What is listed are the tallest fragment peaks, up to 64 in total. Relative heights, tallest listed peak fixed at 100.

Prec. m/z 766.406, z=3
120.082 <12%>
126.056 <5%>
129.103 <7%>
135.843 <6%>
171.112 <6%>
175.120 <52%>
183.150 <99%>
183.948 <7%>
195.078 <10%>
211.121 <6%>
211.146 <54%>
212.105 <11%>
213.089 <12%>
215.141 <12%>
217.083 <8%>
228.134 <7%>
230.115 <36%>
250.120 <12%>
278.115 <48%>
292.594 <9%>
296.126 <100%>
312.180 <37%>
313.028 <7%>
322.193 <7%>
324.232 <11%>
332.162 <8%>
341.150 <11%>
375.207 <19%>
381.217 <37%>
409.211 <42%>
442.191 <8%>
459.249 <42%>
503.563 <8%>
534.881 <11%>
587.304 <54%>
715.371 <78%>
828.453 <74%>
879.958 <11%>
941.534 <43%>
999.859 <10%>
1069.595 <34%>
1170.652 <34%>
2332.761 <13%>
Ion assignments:
mz,ion
175.120,y1 +R
312.180,y2 +H
459.249,y3 +F
587.304,y4 +Q
715.371,y5 +Q
828.453,y6 +L
941.534,y7 +L
1069.595,y8 +Q
1170.652,y9 +T
217.083,b2 +ES
296.126,b3-H2O
409.211,b4-H2O
183.150,int PL-CO
211.146,int PL
212.105,int TQ-H2O
215.141,int LT
230.115,int TQ
324.232,int PLL
120.082,imm F
Peptide: ESPLLTQETQTQLLQQFHR [0.99]
Mods: none
Elemental formula: C100H161N29O33
Theoretical neutral mass: 2296.1812 Da
Intensity explained: 75%
Bond coverage: 10 of 18
Source protein: Matrix metalloproteinase-26 (MMP26, Q9NRE1)
Taxon: Homo sapiens
Observed mass: 2296.196 Da
Stretches of unproven order: E1-S2, P3-Q10

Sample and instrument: organism=Homo sapiens. Enzyme used for proteolysis: trypsin. Fragmentation: HCD.